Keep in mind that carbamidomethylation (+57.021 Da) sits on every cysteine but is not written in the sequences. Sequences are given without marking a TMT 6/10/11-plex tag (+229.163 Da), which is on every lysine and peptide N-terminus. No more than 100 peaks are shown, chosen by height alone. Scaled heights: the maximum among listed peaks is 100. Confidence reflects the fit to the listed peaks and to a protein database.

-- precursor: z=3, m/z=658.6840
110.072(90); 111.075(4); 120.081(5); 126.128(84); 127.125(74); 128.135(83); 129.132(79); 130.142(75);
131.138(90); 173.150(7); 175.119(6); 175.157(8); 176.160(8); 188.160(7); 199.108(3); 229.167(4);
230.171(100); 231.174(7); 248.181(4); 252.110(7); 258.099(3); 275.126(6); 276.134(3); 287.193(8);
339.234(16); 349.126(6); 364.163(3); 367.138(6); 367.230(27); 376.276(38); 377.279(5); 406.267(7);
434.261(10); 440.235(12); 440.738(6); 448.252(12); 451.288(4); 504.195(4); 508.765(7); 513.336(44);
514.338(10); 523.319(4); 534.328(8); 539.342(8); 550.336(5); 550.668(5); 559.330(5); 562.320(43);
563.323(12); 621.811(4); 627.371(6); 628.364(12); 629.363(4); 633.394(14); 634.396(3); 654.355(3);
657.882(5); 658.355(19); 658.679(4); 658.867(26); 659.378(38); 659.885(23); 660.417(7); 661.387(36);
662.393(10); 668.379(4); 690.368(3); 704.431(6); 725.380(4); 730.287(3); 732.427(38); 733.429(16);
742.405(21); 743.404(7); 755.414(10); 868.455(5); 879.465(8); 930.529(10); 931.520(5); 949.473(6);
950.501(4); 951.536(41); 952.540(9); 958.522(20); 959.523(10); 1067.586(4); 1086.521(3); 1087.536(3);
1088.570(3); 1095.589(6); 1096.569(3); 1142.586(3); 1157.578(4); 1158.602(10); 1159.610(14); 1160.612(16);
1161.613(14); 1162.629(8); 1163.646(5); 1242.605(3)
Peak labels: y_1 +K 376.276, y_2 +H 513.336, y_3 +D 628.364, y_4 +N 742.405, y_5 +H 879.465, y_5 2+ 440.235, y_6 2+ +H 508.765, y_8 2+ +PE 621.811, b_1 +G 287.193, b_2 +F 434.261, b_3 +Q 562.320, b_4 +V 661.387, b_5 +A 732.427, b_7 +PE 958.522, b_8 +H 1095.589, y_4-NH3 725.380, a_2 406.267, a_3 534.328, a_4 633.394, a_5 704.431, a_7 930.529, a_8 1067.586, internal-HN 252.110, internal-HH 275.126, internal-FQ 276.134, internal-PEH 364.163, internal-HND 367.138, internal-HHND 504.195, internal-PEHHND 730.287, Imm-H 110.072, Imm-F 120.081, tag ion 230.171, tag reporter 126.128, tag reporter 127.125, tag reporter 128.135, tag reporter 129.132, tag reporter 130.142, tag reporter 131.138, Imm-H isotope 111.075, tag ion isotope 231.174, y_1 isotope 377.279, y_5 2+ isotope 440.738, y_2 isotope 514.338, b_3 isotope 563.323, y_3 isotope 629.363, a_4 isotope 634.396, b_4 isotope 662.393, b_5 isotope 733.429, y_4 isotope 743.404, b_7 isotope 959.523
Top hit: GFQVAPEHHNDHK (99%)
PTMs: only the fixed ones
Chemical formula: C82[13C]8H134N24[15N]2O24
Intensity explained: 72%
Bonds covered: 11 of 12
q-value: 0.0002
From protein: Cytoplasmic aconitate hydratase (ACO1, P21399)
Protein positions: 401-413
Taxon: Homo sapiens
Residues the ladder does not order: P6-E7

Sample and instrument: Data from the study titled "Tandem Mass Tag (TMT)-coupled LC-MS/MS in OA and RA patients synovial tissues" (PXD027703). Origin (species): Homo sapiens. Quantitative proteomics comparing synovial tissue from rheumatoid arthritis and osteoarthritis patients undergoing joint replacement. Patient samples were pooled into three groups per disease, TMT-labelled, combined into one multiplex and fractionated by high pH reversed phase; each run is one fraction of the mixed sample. Sample conditions: run type: fraction series; material: synovial tissue; mixed groups: rheumatoid arthritis pools and osteoarthritis pools; extract: high pH reversed-phase peptide fraction. The digest was prepared with trypsin. Instrument = Q Exactive; fragmentation = HCD.